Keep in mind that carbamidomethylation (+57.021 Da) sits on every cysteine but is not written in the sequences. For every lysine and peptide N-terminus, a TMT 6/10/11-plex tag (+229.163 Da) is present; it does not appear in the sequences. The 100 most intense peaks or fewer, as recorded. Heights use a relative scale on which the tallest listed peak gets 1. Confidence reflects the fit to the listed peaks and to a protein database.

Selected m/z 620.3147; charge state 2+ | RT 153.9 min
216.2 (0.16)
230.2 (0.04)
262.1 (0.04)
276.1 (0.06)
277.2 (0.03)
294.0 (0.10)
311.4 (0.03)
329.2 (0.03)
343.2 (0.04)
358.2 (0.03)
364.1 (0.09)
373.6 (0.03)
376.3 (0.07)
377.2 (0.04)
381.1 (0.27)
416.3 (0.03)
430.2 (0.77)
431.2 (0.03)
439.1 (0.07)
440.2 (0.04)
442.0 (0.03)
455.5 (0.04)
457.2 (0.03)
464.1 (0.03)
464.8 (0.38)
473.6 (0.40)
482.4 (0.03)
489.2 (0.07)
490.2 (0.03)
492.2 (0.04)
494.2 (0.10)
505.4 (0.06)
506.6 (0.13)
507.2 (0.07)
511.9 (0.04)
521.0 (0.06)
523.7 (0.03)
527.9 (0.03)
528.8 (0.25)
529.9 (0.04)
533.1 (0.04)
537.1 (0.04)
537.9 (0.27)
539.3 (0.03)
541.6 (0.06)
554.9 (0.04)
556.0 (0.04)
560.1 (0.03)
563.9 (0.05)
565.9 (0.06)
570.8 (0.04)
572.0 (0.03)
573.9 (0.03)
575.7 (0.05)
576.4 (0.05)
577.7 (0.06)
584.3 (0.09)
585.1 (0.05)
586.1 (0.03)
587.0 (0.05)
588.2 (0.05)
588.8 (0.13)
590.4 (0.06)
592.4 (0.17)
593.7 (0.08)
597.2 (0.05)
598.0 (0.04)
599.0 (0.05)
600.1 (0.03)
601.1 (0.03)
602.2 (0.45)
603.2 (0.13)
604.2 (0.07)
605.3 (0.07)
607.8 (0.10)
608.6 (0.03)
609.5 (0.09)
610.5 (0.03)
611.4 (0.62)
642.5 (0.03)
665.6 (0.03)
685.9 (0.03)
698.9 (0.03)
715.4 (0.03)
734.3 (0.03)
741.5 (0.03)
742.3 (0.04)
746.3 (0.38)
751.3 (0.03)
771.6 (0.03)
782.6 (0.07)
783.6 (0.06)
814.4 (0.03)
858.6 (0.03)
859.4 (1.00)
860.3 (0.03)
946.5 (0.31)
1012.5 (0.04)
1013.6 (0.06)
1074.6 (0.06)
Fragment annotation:
| m/z | ion |
|---|---|
| 294.0 | y2 +QF |
| 381.1 | y3 +S |
| 494.2 | y4 +I |
| 751.3 | y6 +EQ |
| 358.2 | b1 +Q |
| 489.2 | b2 +M |
| 746.3 | b4 +EQ |
| 859.4 | b5 +I |
| 946.5 | b6 +S |
| 1074.6 | b7 +Q |
| 276.1 | y2-H2O |
| 364.1 | y3-NH3 |
| 734.3 | y6-NH3 |
| 590.4 | a3 |
| 611.4 | precursor-H2O(2+) |
| 490.2 | b2 M+1 |
| 860.3 | b5 M+1 |
Top hit: QMEQISQF
Estimated confidence: 99%
Chemical formula: C51[13C]4H87N12[15N]O17S; Error: -1.6 ppm; Bond coverage: 6 of 7; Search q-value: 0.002; Measured neutral mass: 1238.615 Da; Order not fixed by the main ion series: E3-Q4

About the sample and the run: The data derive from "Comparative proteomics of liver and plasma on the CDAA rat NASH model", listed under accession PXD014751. Biological source: Rattus norvegicus. Recorded for this sample: strain: Han Wistar (RjHan:WI); time: 12 weeks on diet; diet: CDAA and CSAA animals mixed in one TMT plex. Enzymatic digestion was performed using trypsin. MS instrument: Orbitrap Fusion Lumos | fragmentation: CID. The fragment scans are low resolution (about ±0.5 m/z).